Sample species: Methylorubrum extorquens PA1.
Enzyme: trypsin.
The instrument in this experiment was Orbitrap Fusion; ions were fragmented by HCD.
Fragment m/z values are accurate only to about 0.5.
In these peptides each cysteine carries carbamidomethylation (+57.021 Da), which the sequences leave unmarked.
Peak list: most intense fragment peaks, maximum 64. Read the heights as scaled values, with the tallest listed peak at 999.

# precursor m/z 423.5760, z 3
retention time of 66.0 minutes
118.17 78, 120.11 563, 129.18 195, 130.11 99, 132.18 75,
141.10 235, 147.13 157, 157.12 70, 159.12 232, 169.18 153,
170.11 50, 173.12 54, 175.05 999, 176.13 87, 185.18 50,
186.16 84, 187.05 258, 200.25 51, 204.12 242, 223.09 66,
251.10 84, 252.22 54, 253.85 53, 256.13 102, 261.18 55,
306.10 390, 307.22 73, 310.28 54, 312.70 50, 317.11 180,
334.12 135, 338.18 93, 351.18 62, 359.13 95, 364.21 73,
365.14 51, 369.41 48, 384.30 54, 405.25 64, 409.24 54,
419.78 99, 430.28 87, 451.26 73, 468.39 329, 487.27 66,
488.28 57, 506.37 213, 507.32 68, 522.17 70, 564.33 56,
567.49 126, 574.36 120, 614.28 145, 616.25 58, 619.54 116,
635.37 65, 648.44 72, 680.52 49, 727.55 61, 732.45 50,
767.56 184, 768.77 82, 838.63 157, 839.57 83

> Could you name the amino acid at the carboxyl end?
Lysine, written K.

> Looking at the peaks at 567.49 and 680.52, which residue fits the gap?
The residue matching the gap of 113.03 is leucine or isoleucine (L/I), residue mass 113.08.

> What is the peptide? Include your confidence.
{"FWPASLHIIGK": "99%"}

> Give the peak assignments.
  120.11 imm F
  306.10 a2
  468.39 y9^2+
  187.05 y2-NH3
  204.12 y2
  159.12 imm W
  129.18 y1-H2O
  767.56 y7
  317.11 y3
  147.13 y1
  838.63 y8
  334.12 b2
  567.49 y5
  419.78 y8^2+
  430.28 y4
  186.16 y2-H2O
  384.30 y7^2+
  680.52 y6

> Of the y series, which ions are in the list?
y1, y2, y3, y4, y5, y6, y7, y8 and y9.

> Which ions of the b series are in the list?
b2.

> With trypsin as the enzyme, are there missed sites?
Count: 0.